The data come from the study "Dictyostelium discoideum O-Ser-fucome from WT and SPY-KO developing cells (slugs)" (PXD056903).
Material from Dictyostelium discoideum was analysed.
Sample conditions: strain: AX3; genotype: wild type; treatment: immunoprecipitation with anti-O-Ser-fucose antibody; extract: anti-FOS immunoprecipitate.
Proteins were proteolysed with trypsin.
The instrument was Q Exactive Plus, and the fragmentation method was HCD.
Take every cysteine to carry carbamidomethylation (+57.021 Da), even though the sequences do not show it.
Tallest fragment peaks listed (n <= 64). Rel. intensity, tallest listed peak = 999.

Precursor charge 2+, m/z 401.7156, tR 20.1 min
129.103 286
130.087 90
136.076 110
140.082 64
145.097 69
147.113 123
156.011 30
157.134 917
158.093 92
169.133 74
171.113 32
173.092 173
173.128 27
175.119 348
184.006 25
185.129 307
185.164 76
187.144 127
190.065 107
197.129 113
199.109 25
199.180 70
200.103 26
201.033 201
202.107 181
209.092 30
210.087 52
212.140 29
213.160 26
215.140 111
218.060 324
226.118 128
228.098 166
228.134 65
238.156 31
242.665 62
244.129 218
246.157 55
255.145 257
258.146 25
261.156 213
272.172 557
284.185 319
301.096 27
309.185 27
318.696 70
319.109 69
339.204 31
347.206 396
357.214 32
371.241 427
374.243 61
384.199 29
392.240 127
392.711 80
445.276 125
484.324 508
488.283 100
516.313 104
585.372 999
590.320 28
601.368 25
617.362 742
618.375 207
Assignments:
585.372  y5+
272.172  y2+
484.324  y4+
371.241  y3+
175.119  y1+
218.060  b2+
284.185  y5-H2O++
255.145  y2-NH3+
190.065  a2+
158.093  y1-NH3+
392.711  prec-H2O++
319.109  b3+
242.665  y4++
301.096  b3-H2O+
Interpretation: GCTLVPR (confidence 95%)
Elemental formula: C33H59N11O10S
Calculated monoisotopic mass: 801.4167 Da
Precursor mass error: -0.1 ppm
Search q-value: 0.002
Source protein: Protein psiI (psiI, Q54I92)
Neutral mass: 801.417 Da
Order not shown by the fragments: G1-C2